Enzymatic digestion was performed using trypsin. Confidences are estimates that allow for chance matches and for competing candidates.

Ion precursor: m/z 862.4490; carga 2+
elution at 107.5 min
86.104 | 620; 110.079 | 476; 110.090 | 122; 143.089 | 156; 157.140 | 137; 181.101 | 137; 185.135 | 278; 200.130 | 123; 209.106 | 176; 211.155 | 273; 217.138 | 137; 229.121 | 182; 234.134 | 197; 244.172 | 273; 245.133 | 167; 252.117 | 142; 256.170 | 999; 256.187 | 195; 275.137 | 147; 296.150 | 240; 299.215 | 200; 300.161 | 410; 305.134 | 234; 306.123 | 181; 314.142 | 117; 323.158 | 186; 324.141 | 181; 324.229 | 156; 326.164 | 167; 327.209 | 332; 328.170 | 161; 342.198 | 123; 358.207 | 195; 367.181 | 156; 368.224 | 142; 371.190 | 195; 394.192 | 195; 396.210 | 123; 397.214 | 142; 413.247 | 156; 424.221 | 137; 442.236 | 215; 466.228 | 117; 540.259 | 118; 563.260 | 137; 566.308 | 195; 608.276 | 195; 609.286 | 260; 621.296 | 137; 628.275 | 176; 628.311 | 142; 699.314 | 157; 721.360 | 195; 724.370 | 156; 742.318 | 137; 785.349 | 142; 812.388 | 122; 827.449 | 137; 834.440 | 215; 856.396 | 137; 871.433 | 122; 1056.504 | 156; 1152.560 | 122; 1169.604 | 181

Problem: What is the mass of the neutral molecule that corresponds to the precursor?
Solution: Computed: 1722.883 Da. Method: (m/z − 1.00728) × 2.

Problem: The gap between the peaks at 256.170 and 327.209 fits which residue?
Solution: They sit 71.039 apart, and that matches alanine (A) (residue mass 71.037).

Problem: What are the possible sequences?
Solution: AALALDLANFSAHANPK
Confidence: confident, 99%

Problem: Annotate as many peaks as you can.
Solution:
m/z 256.170: b3
m/z 327.209: b4
m/z 244.172: y2
m/z 358.207: y3
m/z 566.308: y5
m/z 1169.604: y11
m/z 724.370: y7
m/z 1056.504: y10
m/z 342.198: int(LDL)
m/z 871.433: y8
m/z 1152.560: y11-NH3

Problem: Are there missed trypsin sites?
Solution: Zero.

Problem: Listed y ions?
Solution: y2, y3, y5, y7, y8, y10 and y11.

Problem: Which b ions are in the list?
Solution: b3 and b4.